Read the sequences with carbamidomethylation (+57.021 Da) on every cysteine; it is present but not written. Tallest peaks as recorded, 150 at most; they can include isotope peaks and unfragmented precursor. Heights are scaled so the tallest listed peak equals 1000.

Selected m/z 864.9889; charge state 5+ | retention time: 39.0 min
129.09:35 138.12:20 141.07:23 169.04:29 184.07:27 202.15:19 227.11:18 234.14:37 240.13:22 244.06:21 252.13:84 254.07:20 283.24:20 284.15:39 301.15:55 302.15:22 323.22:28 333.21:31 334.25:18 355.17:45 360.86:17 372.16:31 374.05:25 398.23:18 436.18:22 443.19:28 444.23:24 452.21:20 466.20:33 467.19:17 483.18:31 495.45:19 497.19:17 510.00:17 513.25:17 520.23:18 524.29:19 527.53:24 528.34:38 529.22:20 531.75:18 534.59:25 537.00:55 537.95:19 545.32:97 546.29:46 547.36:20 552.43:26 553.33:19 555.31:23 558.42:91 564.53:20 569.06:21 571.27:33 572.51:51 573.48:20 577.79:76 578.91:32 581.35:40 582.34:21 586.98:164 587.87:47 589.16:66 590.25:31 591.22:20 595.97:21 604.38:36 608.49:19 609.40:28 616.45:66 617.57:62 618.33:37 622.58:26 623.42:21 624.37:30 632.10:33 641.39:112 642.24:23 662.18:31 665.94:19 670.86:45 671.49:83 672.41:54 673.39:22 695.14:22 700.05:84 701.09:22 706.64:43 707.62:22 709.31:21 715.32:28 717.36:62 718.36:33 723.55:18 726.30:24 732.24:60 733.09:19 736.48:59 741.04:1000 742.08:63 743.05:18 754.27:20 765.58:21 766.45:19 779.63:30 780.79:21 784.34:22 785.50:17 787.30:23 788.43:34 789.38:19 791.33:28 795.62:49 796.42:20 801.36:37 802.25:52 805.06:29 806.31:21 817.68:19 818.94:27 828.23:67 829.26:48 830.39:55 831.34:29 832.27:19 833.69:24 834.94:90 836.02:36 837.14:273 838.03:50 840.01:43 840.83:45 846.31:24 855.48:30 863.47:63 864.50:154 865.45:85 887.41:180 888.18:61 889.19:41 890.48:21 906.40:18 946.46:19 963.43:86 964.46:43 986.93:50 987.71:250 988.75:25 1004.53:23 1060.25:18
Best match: (+43.01)-NERPTPPQPEQQQDMPGQTEAMDPRPDHGEHSYVGHGK
Match confidence: unlikely
Also possible: none found
What each peak is: 837.14 [y15++], 741.04 [y20+++], 834.94 [y23+++], 443.19 [b3+], 641.39 [b5+], 963.43 [b8+], 987.71 [b17++], 642.24 [b5+ iso1], 964.46 [b8+ iso1]

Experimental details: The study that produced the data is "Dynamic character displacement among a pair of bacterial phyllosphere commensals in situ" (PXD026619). Species in the dataset: Rhizobium sp. Leaf68 and Sphingomonas sp. Leaf257. The digestion used trypsin. Measured on Orbitrap Fusion (HCD). Fragment tolerance: 0.5 m/z.